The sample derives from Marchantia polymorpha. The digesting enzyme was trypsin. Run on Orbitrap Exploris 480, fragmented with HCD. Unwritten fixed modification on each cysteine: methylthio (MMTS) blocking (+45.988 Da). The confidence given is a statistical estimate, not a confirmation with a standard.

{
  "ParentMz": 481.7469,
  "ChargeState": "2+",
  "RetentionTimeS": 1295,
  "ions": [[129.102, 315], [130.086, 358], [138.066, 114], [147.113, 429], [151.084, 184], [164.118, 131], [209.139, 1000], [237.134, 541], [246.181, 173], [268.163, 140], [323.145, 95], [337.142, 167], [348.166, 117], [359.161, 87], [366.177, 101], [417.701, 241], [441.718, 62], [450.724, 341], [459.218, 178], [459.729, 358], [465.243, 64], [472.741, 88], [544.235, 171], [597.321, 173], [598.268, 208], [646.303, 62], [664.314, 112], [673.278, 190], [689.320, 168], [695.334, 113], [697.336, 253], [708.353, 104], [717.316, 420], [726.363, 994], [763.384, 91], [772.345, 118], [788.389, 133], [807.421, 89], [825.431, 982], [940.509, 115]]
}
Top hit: HVEVTEVK + a sodium ion in place of a proton (+21.982 Da) (site open)
Match confidence: 90%
Competing matches: none found
Source protein: Nucleolar protein 56 (AXG93_2415s1090, A0A176VUP9)
Precursor neutral mass: 961.479 Da
Marked peaks: 147.113 is y1 | 246.181 is y2 | 597.321 is y5 | 726.363 is y6 | 825.431 is y7 | 237.134 is b2 | 366.177 is b3 | 465.243 is b4 | 717.316 is b6 | 359.161 is b6^2 | 129.102 is y1-18 | 130.086 is y1-17 | 708.353 is y6-18 | 807.421 is y7-18 | 348.166 is b3-18 | 209.139 is a2 | 689.320 is a6 | 472.741 is precursor-18^2